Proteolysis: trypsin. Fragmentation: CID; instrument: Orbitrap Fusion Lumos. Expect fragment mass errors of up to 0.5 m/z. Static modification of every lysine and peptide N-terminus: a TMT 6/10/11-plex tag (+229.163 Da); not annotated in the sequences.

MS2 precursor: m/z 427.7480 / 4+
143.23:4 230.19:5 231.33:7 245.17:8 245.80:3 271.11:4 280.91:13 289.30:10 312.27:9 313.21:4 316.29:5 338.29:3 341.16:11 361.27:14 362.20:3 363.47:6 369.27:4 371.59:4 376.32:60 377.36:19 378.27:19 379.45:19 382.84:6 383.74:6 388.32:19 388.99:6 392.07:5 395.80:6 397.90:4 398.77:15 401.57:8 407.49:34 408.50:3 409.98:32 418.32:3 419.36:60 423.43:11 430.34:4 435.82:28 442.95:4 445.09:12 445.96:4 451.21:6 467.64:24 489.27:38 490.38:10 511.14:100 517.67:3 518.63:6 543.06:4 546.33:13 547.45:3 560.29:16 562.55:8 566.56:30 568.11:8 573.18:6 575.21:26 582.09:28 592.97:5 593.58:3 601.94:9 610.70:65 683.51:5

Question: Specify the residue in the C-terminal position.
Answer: Lysine (K)

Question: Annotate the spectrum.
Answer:
mz,ion
245.17,y2++ or b2++
341.16,y7+++
361.27,b1
362.20,b1 13C
376.32,y1
377.36,y1 13C
388.32,b5++ or b8+++
398.77,y5++
407.49,y9+++ or b9+++
423.43,parent-H2O++++
445.09,b10+++
467.64,y6++
489.27,b2 or y2
511.14,y7++
546.33,y3
547.45,y3 13C
560.29,b3
575.21,y8++
582.09,b8++
610.70,y9++ or b9++
683.51,y4

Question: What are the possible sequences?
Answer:
1. MQAQSHLHGIK [0.99]

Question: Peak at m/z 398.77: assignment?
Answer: m/z 398.77 corresponds to y5++, i.e. the last 5 residues (LHGIK), charge 2+.